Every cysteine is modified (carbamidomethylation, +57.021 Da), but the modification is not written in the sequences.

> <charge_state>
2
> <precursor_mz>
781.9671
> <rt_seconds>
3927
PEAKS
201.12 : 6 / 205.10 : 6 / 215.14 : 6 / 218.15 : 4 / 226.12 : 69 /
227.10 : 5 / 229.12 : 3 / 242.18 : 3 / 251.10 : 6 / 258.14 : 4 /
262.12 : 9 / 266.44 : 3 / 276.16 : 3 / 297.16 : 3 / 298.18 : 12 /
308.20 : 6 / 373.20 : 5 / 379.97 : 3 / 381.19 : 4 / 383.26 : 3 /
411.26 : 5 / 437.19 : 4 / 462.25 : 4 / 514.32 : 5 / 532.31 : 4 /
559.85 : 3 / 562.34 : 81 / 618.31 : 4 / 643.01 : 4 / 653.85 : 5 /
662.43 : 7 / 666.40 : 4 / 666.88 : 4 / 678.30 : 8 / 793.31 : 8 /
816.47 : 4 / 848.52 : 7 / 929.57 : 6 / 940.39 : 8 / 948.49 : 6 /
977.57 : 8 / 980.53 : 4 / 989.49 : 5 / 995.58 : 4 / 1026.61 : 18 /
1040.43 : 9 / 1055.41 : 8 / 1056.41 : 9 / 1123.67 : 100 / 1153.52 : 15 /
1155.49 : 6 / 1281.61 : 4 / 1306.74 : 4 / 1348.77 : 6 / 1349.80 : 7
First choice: TIPQPPILQLSVEK
Probability correct: 0.99
Chemical formula: C72H123N17O21
Monoisotopic mass: 1561.9079 Da
Explained intensity: 59%
Bonds covered: 7 of 13
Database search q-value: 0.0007
Protein match: Protein transport protein Sec24A (SEC24A, O95486)
Protein's organism: Homo sapiens
Order not shown by the fragments: T1-I2, P3-Q4, L8-L10, S11-V12, E13-K14
Peaks accounted for: int(LS) 201.12, b2 215.14, int(PQ) 226.12, int(VE) 229.12, y2-H2O 258.14, y2 276.16, int(PPI) 308.20, y4 462.25, y10^2+ 562.34, int(PPILQL) 662.43, y7 816.47, y8 929.57, y9 1026.61, y10 1123.67, y12 1348.77

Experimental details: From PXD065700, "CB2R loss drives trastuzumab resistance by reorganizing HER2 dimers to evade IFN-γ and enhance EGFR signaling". Taxonomy: Homo sapiens. Recorded for this sample: strain: HEK293T; material: cells; genotype: wild type. Enzyme used for proteolysis: trypsin. Spectra were recorded on Q Exactive using HCD fragmentation.